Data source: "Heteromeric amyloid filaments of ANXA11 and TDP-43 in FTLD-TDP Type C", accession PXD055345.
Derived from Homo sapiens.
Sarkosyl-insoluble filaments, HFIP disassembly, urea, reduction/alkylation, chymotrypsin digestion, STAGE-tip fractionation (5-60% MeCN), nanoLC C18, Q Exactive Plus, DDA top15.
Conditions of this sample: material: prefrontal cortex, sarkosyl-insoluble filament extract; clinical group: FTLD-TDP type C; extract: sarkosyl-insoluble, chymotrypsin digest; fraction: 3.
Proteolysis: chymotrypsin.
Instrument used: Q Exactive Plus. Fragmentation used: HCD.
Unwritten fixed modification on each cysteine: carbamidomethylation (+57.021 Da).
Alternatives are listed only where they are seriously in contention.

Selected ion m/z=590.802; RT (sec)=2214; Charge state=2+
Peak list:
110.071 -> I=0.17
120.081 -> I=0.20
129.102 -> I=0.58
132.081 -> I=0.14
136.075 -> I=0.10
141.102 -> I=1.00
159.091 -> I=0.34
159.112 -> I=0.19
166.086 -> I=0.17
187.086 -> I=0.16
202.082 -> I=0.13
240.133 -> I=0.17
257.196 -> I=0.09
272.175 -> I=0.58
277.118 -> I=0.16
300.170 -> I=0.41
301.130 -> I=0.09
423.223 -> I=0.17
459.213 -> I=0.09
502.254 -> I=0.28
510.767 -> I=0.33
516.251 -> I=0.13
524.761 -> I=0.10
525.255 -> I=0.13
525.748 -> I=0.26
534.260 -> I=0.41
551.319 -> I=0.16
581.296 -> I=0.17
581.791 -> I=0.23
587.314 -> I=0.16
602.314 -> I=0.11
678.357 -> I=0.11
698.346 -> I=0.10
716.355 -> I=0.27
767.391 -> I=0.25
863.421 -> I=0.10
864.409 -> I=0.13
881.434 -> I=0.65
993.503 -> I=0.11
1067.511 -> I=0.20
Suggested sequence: IWNSEKKEF, probability 99%
Theoretical neutral mass: 1179.5924 Da
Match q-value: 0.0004
Source protein: Sodium/potassium-transporting ATPase subunit beta-1 (ATP1B1, P05026)
Residues: 16-24
Organism: Homo sapiens
Order not fixed by the main ion series: S4-E5, K7-E8
Peak identities: {"120.081": "imm. F", "159.091": "imm. W", "166.086": "y1", "202.082": "int. NS", "257.196": "int. KK", "272.175": "a2", "277.118": "y2-H2O", "300.170": "b2", "301.130": "int. WN", "423.223": "y3", "525.255": "y8-H2O^2", "525.748": "y8-NH3^2", "534.260": "y8^2", "551.319": "y4", "581.791": "precursor-H2O^2", "767.391": "y6", "863.421": "y7-H2O", "864.409": "y7-NH3", "881.434": "y7", "1067.511": "y8"}